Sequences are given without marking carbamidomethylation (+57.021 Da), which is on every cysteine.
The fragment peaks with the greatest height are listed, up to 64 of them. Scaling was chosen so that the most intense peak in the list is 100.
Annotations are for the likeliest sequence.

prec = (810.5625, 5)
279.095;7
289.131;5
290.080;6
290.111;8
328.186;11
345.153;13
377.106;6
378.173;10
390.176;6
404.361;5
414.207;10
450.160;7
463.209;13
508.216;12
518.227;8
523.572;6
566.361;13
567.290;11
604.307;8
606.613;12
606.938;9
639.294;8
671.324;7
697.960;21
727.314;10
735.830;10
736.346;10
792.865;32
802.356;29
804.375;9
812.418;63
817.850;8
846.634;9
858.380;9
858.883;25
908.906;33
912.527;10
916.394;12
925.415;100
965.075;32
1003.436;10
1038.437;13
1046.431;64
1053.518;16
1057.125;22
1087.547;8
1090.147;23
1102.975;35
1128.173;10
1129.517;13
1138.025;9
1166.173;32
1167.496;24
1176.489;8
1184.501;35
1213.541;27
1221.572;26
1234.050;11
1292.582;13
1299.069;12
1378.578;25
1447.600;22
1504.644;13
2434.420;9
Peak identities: YD internal at 279.095, KC internal at 289.131, CE internal at 290.080, DLV internal at 328.186, b4+ at 390.176, GNYD internal at 450.160, y8++ at 463.209, y5+ at 567.290, y11++ at 671.324, y17+++ at 697.960, y6+ at 727.314, y13++ at 792.865, y14++ at 858.380, y15++ at 908.906, y8+ at 925.415, y23+++ at 965.075, y17++ at 1046.431, y9+ at 1053.518, y25+++ at 1057.125, y26+++ at 1090.147, y18++ at 1102.975, y28+++ at 1166.173, b19++ at 1167.496, y19++ at 1184.501, y10+ at 1213.541, y20++ at 1234.050, y22++ at 1378.578
Interpretation: FAGNYDLVYLHCEVYLCDTMNEKCKPTCSGTRF
Probability correct: 99%
Modified residues: only the fixed ones
Theoretical neutral mass: 4047.7722 Da
Precursor mass error: +1.0 ppm
Explained intensity: 57%
Species: Homo sapiens
Neutral mass: 4047.776 Da

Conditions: Biological source: Homo sapiens. Recorded for this sample: material: urine; method: MStern blot, Q Exactive, 75 min gradient, DDA. Fragmentation method: HCD.